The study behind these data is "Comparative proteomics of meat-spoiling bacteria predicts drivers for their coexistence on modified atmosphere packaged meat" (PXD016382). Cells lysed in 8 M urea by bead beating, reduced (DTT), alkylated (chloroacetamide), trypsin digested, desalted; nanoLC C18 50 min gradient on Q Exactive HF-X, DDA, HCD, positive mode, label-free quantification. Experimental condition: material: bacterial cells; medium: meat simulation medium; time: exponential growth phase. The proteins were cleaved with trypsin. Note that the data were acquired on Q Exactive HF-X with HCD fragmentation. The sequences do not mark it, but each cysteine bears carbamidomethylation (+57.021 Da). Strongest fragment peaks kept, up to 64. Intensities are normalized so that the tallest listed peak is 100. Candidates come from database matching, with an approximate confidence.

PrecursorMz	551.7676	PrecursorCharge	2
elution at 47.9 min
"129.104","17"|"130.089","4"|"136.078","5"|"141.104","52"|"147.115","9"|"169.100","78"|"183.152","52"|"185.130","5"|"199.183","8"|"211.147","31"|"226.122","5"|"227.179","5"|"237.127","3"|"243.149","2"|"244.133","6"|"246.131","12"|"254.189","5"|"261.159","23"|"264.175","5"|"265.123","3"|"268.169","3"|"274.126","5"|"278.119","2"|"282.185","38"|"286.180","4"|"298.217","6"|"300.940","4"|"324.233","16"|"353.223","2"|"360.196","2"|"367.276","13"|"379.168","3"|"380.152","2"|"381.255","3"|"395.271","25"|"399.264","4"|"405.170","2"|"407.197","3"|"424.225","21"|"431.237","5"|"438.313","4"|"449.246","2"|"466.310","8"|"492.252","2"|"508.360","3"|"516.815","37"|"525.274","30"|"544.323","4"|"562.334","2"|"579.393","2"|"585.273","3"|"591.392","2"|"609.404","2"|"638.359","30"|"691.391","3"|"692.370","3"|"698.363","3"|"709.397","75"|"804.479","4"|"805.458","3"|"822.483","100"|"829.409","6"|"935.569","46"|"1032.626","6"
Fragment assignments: 147.12 [y(1)] | 585.27 [y(5)] | 698.36 [y(6)] | 829.41 [y(7)] | 274.13 [b(2)] | 405.17 [b(3)] | 129.10 [y(1)-H2O] | 130.09 [y(1)-NH3] | 246.13 [a(2)] | 136.08 [Y immonium]
Match: CLMLGYSMK 90%
Modifications: only the fixed ones
Calculated mass: 1101.5021 Da
Mass error: +16.8 ppm
Cleavages seen: 4 of 8
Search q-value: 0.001
Precursor neutral mass: 1101.521 Da
Stretches of unproven order: C1-L2, G5-M8
Probably mixed in: APILALTYNK (2+, m/z 552.33): 169.10 [b(2)] | 261.16 [y(2)] | 282.19 [b(3)] | 395.27 [b(4)] | 424.23 [y(3)] | 466.31 [b(5)] | 525.27 [y(4)] | 579.39 [b(6)] | 638.36 [y(5)] | 709.40 [y(6)] | 822.48 [y(7)] | 935.57 [y(8)] | 1032.63 [y(9)]